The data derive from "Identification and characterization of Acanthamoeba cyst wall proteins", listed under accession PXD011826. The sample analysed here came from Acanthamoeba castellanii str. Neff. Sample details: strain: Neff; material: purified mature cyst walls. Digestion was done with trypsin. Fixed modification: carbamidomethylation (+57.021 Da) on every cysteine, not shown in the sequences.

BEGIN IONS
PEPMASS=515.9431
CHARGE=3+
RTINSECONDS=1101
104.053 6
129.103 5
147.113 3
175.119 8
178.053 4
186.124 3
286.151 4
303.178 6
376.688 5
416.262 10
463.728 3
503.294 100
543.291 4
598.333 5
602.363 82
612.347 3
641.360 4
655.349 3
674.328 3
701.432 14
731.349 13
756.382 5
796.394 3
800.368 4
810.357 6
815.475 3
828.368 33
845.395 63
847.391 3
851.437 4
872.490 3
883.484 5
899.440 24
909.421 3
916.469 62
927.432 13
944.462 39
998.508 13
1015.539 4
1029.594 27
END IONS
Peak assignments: Imm-M at 104.053, y1 at 175.119, y2-NH3 at 286.151, y2 at 303.178, y3 at 416.262, b8-H2O²⁺ at 463.728, y4 at 503.294, b4 at 543.291, y5 at 602.363, b5 at 674.328, y6 at 701.432, b6 at 731.349, y7 at 815.475, b7-NH3 at 828.368, b7 at 845.395, y8 at 872.490, a8 at 916.469, b8-NH3 at 927.432, b8 at 944.462
Candidate peptides:
  KREEMGNVVSLQR [almost certain]
PTMs: none; Molecular formula: C63H112N22O21S; Precursor error: -1.2 ppm; Intensity explained: 78%; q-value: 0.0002; Protein match: 60S ribosomal protein L36 (ACA1_088670, L8GUM9); Position in protein: 127-139; Taxon: Acanthamoeba castellanii; Neutral mass: 1544.807 Da; Order not shown by the fragments: K1-E4